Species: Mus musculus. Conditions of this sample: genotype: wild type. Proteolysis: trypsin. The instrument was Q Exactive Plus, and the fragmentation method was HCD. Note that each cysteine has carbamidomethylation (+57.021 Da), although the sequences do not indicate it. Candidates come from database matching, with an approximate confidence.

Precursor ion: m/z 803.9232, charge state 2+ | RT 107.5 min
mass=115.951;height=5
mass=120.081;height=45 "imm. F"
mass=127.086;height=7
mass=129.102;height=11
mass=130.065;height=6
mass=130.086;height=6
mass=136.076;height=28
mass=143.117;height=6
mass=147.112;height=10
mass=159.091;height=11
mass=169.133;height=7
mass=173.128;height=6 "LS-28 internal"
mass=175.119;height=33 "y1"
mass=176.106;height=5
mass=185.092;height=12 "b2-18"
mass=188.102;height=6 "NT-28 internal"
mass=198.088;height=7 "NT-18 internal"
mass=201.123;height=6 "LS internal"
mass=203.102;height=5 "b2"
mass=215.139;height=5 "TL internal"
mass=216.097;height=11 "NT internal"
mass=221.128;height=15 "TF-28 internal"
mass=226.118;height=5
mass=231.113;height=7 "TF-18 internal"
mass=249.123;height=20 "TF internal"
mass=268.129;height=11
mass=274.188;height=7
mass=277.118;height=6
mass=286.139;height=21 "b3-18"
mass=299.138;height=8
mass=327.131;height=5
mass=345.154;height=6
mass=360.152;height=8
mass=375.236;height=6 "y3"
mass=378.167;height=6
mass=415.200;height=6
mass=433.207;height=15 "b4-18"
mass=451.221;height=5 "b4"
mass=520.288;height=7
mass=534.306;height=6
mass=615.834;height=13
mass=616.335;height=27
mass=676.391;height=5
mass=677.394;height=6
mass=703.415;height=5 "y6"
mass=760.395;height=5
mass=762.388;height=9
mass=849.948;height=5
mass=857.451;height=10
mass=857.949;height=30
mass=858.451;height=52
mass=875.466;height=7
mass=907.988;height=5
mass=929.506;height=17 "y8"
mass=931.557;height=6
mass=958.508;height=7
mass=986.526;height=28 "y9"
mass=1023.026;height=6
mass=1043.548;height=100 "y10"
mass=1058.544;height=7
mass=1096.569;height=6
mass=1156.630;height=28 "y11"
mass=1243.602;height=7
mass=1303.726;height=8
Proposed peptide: TTTFIGGPENTLSLR
Conf.: 0.99
Share of listed intensity explained: 50%
Bonds covered: 8 of 14
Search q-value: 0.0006
From protein: 2-oxoglutarate dehydrogenase-like, mitochondrial (Ogdhl, E9Q7L0)
Protein positions: 196-210
Organism: Mus musculus
Precursor neutral mass: 1605.832 Da